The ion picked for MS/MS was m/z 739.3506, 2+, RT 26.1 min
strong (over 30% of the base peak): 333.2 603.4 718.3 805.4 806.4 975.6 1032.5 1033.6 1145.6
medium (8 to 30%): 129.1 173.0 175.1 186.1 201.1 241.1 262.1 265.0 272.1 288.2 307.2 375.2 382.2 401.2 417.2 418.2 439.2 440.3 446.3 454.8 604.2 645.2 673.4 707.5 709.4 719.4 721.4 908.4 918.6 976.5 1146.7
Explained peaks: y1 175.1; y2 288.2; y3 417.2; y5 603.4; y6 718.3; y7 805.4; y8 918.6; y9 975.6; y10 1032.5; y11 1145.6; b2 129.1; b3 186.1; b4 333.2; b5 446.3; b8 673.4; a5 418.2; y5 13C 604.2; y6 13C 719.4; y7 13C 806.4; y9 13C 976.5; y10 13C 1033.6; y11 13C 1146.7
Interpretation: AGGM[Oxidation]LGGISN[Deamidated]GEEIR - high, 95%
Modifications: oxidation on M4 and deamidation on N10
Elemental formula: C59H100N18O24S
Calculated monoisotopic mass: 1476.6879 Da
Error: -0.8 ppm
Bond coverage: 12 of 14
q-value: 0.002
Protein match: Chorismate synthase (aroC, B8I5M1)
Organism: Ruminiclostridium cellulolyticum
Observed mass: 1476.687 Da
Residues the ladder does not order: A1-G2, G11-E12

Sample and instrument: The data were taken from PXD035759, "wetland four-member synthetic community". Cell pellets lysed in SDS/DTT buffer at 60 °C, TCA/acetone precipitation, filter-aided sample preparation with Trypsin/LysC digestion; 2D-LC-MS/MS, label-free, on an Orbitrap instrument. Conditions of this sample: organism: Ruminiclostridium cellulolyticum + Desulfovibrio vulgaris + Methanospirillum hungatei + Methanosaeta concilii; strain: H10 + Hildenborough + JF-1 + GP6; material: cells (quad-culture cell pellet); medium: modified VM medium with 10 g/L cellulose. Proteolysis was carried out with trypsin. The peptide ions were fragmented by HCD; the mass spectrometer was LTQ Orbitrap Elite. Fragment masses are of low resolution, good to about 0.5 m/z.